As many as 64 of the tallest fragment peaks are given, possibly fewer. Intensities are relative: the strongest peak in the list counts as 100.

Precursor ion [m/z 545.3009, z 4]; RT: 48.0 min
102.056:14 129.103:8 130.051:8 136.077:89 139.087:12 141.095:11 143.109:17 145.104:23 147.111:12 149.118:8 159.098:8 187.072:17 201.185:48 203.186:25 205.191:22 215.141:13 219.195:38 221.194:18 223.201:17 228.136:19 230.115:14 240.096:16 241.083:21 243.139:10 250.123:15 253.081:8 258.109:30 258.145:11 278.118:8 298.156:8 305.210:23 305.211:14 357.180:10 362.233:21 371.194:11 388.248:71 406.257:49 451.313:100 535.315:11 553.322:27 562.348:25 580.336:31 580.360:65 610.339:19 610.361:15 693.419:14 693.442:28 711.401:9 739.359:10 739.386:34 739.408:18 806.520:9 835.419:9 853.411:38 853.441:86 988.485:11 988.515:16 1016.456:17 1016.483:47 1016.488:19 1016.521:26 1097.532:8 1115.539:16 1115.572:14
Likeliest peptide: [+304.2054]-TFGENYVQELLEK[+304.2054]
Reliability: firm
Alternative assignments: -
Modified residues: an iTRAQ 8-plex tag on the N-terminus and an iTRAQ 8-plex tag on K13
Formula: C85[13C]14H156N22[15N]2O30
Theoretical neutral mass: 2177.1830 Da
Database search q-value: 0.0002
Precursor neutral mass: 2177.174 Da
Residues the ladder does not order: Q8-E9
Peak annotations: imm(E) (102.056), imm(Y) (136.077), intact tag (305.210), b1 (406.257), y1 (451.313), b2-H2O (535.315), b2 (553.322), y2-H2O (562.348), y2 (580.360), b3 (610.339), y3 (693.442), y9-H2O++ (711.401), b4 (739.386), y4 (806.520), b5-H2O (835.419), b5 (853.441), b6 (1016.488), b7-H2O (1097.532), b7 (1115.572)

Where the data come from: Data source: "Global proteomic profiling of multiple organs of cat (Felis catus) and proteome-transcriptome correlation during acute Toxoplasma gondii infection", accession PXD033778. The material is from Felis catus. The sample: time: 7 days post-infection. Protease for the digest: trypsin. The measurements were made on TripleTOF 5600.